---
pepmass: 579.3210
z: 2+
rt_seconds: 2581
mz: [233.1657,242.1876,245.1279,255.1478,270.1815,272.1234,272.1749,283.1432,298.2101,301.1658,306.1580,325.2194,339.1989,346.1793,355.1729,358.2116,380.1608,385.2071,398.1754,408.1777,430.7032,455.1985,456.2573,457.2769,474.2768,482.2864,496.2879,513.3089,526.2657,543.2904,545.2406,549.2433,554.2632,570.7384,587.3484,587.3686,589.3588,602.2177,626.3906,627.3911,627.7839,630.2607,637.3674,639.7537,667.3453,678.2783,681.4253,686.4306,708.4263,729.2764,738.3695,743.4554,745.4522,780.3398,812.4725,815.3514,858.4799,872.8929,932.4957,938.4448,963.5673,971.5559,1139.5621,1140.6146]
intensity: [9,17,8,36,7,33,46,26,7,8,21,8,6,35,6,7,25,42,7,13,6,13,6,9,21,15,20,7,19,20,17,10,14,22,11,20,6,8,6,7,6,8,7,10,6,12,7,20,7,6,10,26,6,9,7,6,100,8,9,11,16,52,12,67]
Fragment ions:
346.1793 y3
474.2768 y4
587.3686 y5
686.4306 y6
743.4554 y7
858.4799 y8
971.5559 y9
812.4725 b7
496.2879 b9-NH3++
272.1749 a2
270.1815 int(GVL)
272.1234 int(DGV)
385.2071 int(LDGV)
Candidates, best first:
- WLDGVLKPVM | 99%
Modifications: none | Molecular formula: C55H88N12O13S | Theoretical neutral mass: 1156.6315 Da | Bond coverage: 7 of 9 | Protein's organism: Caulobacter vibrioides | Precursor neutral mass: 1156.627 Da | Residues the ladder does not order: P8-M10

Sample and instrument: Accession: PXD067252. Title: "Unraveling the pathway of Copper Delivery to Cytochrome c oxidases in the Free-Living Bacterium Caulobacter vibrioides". The specimen is from Caulobacter vibrioides NA1000. Sample details: strain: NA1000; material: whole cells. The protein sample was treated with trypsin for digestion. Instrument used: timsTOF Pro.